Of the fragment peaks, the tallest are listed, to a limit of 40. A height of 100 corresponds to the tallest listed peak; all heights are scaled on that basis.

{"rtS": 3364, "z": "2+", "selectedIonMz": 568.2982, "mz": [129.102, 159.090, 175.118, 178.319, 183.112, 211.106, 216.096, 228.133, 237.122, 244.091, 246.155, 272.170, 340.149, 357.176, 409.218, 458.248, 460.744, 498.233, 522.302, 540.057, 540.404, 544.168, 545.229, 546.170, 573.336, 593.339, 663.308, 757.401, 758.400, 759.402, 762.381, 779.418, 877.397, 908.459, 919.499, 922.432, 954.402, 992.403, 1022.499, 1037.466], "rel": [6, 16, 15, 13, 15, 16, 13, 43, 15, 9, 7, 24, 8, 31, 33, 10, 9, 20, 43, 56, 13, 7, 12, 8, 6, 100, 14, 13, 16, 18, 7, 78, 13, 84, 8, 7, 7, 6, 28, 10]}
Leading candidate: LNEWAIYAR
Est. probability: 0.99
Not ruled out: none found
Calculated mass: 1134.5822 Da | Share of listed intensity explained: 61% | From protein: BY PROTMAP: gi|472588501|gb|EMS25973.1| glutamine synthetase [Rhodosporidium toruloides NP11] gi|647396293|emb|CDR38329.1| RHTO0S03e08306g1_1 [Rhodosporidium toruloides] (FGENESH: predicted gene_1.524, A0A0K3C755) | Observed mass: 1134.582 Da
Interpreted peaks:
  175.118 y1 +R
  246.155 y2 +A
  409.218 y3 +Y
  522.302 y4 +I
  593.339 y5 +A
  779.418 y6 +W
  908.459 y7 +E
  1022.499 y8 +N
  228.133 b2 +LN
  357.176 b3 +E
  211.106 b2-NH3
  340.149 b3-NH3
  216.096 int. NE-CO
  244.091 int. NE
  159.090 imm(W)

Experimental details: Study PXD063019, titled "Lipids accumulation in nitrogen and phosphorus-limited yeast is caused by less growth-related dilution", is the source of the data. Organisms in this study: Yarrowia lipolytica and Rhodotorula toruloides. Experimental condition: strain: IFO0880; material: cells; method: label-free data-dependent acquisition, Orbitrap Fusion Lumos. Proteins were subjected to digestion with trypsin. Dissociation method: HCD.